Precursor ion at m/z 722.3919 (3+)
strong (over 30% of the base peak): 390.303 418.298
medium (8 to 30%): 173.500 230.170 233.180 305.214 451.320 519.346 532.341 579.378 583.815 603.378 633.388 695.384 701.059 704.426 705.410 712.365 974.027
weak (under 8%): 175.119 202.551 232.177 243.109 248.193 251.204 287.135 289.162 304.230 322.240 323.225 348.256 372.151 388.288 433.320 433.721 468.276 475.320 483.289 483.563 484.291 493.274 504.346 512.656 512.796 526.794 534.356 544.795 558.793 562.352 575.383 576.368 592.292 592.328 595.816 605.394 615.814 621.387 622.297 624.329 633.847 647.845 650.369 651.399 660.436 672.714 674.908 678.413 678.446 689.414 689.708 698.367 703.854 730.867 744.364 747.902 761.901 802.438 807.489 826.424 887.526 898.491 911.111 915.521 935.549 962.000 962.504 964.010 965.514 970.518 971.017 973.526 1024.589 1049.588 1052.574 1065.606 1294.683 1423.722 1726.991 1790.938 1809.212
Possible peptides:
#1 (+304.21)-RM(+15.99)EELHNQEVQK(+304.21) 0.90
Elemental formula: C79[13C]14H155N23[15N]4O29S
Calculated monoisotopic mass: 2164.1556 Da
Precursor error: -0.8 ppm
Matched intensity: 20%
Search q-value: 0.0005
Measured neutral mass: 2164.154 Da
Fragment annotation:
305.214: whole tag
433.320: a1
433.721: b4^2+
451.320: y1
468.276: y5^2+
558.793: b6^2+
562.352: y2-17
579.378: y2
615.814: b7^2+
650.369: y8^2+
660.436: y3-18
678.446: y3
701.059: p-64^3+
744.364: b9^2+
802.438: b4-64
807.489: y4
915.521: b5-64
935.549: y5
1049.588: y6
1052.574: b6-64
1294.683: b8-64
1423.722: b9-64

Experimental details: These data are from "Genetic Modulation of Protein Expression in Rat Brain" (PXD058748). Material from Rattus norvegicus was analysed. Recorded for this sample: material: whole brain. Cleaved with trypsin. Note that the data were acquired on Orbitrap Fusion with HCD fragmentation.